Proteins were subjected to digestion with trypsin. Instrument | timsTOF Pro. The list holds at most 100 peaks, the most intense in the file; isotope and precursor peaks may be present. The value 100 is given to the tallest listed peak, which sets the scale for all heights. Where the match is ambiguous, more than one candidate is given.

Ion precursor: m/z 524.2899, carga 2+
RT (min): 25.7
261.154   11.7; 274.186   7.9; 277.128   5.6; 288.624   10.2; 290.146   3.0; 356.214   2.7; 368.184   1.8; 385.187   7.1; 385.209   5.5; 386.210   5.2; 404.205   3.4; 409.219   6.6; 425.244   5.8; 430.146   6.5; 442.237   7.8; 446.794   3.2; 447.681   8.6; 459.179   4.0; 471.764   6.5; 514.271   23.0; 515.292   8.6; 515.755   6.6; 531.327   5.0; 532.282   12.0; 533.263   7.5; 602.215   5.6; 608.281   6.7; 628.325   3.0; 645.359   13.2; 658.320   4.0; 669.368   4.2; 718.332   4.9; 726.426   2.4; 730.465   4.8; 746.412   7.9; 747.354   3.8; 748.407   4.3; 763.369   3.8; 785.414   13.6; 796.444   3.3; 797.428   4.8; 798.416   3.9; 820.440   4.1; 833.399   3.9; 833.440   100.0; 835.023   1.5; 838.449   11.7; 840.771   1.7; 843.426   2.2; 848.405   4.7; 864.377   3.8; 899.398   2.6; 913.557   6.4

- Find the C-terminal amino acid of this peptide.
  Arginine [R].

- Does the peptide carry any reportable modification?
  Modifications to report: none.

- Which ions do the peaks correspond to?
  274.19 → y2 +VR
532.28 → y4 +EE
645.36 → y5 +I
746.41 → y6 +T
833.44 → y7 +S
514.27 → y4-H2O
628.33 → y5-NH3
385.21 → b4-H2O
515.29 → parent-H2O++

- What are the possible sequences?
  - TLSTIEEVR (99%)